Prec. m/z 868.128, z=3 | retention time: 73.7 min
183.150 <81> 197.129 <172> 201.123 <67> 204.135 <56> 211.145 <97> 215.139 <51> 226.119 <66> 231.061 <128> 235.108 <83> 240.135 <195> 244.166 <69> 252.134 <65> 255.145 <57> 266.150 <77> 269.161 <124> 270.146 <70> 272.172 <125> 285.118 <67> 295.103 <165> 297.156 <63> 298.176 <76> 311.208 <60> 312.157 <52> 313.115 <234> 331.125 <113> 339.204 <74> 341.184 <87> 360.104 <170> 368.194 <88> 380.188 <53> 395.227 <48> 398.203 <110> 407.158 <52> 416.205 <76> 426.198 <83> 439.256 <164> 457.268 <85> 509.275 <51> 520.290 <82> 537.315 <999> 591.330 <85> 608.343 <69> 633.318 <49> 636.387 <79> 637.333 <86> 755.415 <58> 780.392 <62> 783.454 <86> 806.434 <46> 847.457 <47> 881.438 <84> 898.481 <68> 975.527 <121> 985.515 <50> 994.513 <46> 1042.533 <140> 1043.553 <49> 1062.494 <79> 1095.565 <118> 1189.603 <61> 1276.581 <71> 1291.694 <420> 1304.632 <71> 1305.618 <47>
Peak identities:
ion	m/z
y2 +PR	272.172
y5 +PPA	537.315
y5++	269.161
y6 +V	636.387
y7 +F	783.454
y8 +D	898.481
y9 +S	985.515
y10 +G	1042.533
y11 +F	1189.603
y12 +D	1304.632
b3 +AAP	240.135
b4 +V	339.204
b7 +PTA	608.343
b12	975.527
y2-NH3	255.145
y5-NH3	520.290
a4	311.208
int GAP	226.119
int PTA-H2O	252.134
int PPA	266.150
int PTA	270.146
int PAAG	297.156
int VPT	298.176
int TAPA	341.184
int PAAGA	368.194
int DFGS	407.158
int PLLD	439.256
int PTAPAA	509.275
Likeliest peptide: AAPVPTAPAAGAPLLDFGSDFVPPAPR
Certainty: near certain
Other possibilities: none
PTMs: none | Matched intensity: 49% | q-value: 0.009 | From protein: Reticulon (RTN4, A0ABI7VS56) | Location: 66-92 | Neutral mass: 2601.362 Da | Order not fixed by the main ion series: A1-P3, P5-A7, P8-A12, P13-L15, P23-A25, P26-R27

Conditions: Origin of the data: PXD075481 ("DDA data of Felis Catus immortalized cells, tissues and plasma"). In terms of species, the sample is from Felis catus. Recorded for this sample: material: brain tissue; health: healthy. Protease: trypsin. Mass spectrometer: Q Exactive HF. Fragmentation method: HCD.